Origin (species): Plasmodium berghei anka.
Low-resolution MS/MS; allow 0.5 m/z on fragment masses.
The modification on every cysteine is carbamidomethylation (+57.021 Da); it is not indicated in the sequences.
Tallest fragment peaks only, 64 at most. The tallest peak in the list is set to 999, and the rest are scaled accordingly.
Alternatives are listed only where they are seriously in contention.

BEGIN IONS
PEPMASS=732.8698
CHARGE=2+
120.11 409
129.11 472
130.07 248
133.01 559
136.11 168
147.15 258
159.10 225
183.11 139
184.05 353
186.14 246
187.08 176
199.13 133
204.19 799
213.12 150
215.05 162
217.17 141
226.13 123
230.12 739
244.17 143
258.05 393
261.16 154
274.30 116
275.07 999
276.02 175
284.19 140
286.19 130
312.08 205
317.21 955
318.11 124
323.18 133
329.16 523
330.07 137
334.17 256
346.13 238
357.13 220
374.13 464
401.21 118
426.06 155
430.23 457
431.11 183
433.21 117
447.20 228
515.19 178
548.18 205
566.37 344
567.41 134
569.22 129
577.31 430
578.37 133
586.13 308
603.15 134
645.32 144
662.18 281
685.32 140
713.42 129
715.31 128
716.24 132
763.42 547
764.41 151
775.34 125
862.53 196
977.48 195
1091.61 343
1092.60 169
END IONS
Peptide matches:
1. CNVNDVWFILGK	99%
Elemental formula: C67H101N17O18S
Theoretical neutral mass: 1463.7231 Da
Mass error: +1.3 ppm
Share of listed intensity explained: 57%
Cleavages seen: 10 of 11
Observed mass: 1463.725 Da
Order not fixed by the main ion series: C1-N2
Peak assignments:
y1+ +K	147.15
y2+ +G	204.19
y3+ +L	317.21
y4+ +I	430.23
y5+ +F	577.31
y6+ +W	763.42
y7+ +V	862.53
y8+ +D	977.48
y9+ +N	1091.61
b2+ +CN	275.07
b3+ +V	374.13
b5+ +ND	603.15
y1-H2O+	129.11
y2-H2O+	186.14
b2-NH3+	258.05
b3-NH3+	357.13
b5-NH3+	586.13
b6-NH3+	685.32
a1+	133.01
a3+	346.13
immonium F	120.11
immonium W	159.10
y4+ 13C	431.11
y5+ 13C	578.37
y6+ 13C	764.41
y9+ 13C	1092.60